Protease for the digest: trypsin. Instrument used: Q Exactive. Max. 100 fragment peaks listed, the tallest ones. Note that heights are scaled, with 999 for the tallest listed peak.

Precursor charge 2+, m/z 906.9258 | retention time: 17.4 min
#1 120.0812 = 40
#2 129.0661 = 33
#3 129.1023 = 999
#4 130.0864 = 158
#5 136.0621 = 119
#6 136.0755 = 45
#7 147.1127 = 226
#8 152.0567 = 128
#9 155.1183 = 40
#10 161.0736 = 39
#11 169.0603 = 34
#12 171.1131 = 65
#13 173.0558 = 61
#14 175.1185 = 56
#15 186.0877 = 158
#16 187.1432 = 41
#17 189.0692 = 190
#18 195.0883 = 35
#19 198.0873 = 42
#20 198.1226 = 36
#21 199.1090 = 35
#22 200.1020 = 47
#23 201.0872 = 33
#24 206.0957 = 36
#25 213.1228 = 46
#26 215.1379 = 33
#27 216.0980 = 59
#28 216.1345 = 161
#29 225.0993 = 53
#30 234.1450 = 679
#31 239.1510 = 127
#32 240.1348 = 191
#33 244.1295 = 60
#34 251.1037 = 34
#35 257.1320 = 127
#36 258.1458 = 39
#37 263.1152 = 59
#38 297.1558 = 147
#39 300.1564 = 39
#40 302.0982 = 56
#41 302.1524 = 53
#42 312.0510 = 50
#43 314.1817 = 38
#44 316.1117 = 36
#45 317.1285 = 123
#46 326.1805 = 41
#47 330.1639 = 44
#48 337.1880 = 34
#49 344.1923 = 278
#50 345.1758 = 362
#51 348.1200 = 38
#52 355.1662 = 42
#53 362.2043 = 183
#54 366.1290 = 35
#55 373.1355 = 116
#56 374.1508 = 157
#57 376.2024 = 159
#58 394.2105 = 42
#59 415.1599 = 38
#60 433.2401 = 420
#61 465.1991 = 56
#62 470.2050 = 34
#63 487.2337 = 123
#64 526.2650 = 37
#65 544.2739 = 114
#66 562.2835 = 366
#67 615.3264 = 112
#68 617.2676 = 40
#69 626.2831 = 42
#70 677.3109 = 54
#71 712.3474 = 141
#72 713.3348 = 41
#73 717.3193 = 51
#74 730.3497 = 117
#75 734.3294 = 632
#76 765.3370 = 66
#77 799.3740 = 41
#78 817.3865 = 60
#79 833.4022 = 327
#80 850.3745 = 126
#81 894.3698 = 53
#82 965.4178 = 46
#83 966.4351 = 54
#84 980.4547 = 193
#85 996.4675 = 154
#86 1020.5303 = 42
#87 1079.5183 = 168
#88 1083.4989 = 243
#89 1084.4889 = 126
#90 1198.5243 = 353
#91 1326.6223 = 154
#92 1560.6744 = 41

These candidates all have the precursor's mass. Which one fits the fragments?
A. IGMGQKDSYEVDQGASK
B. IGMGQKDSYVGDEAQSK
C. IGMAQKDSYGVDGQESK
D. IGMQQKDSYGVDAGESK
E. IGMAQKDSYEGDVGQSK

It is B, IGMGQKDSYVGDEAQSK. Matched b and y ions by option: 16 for A, 22 for B, 5 for C, 5 for D and 6 for E.

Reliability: firm
Ions assigned: 147.1127 y1+, 234.1450 y2+, 362.2043 y3+, 433.2401 y4+, 562.2835 y5+, 677.3109 y6+, 734.3294 y7+, 833.4022 y8+, 996.4675 y9+, 1083.4989 y10+, 1198.5243 y11+, 1326.6223 y12+, 850.3745 y16++, 171.1131 b2+, 302.1524 b3+, 487.2337 b5+, 615.3264 b6+, 730.3497 b7+, 817.3865 b8+, 980.4547 b9+, 1079.5183 b10+, 626.2831 b12++, 129.1023 y1-H2O+, 130.0864 y1-NH3+, 216.1345 y2-H2O+, 344.1923 y3-H2O+, 345.1758 y3-NH3+, 544.2739 y5-H2O+, 470.2050 b5-NH3+, 712.3474 b7-H2O+, 713.3348 b7-NH3+, 799.3740 b8-H2O+, 717.3193 b14-H2O++, 161.0736 internal GM-CO, 173.0558 internal GD, 186.0877 internal GQ, 189.0692 internal GM, 198.0873 internal QS-H2O, 200.1020 internal AQ, 201.0872 internal EA, 216.0980 internal QS, 244.1295 internal KD, 251.1037 internal SY, 302.0982 internal GDE, 314.1817 internal GQK, 316.1117 internal DEA, 317.1285 internal MGQ, 348.1200 internal DSY-H2O, 366.1290 internal DSY, 373.1355 internal GDEA, 374.1508 internal GMGQ, 465.1991 internal DSYV, 136.0755 imm Y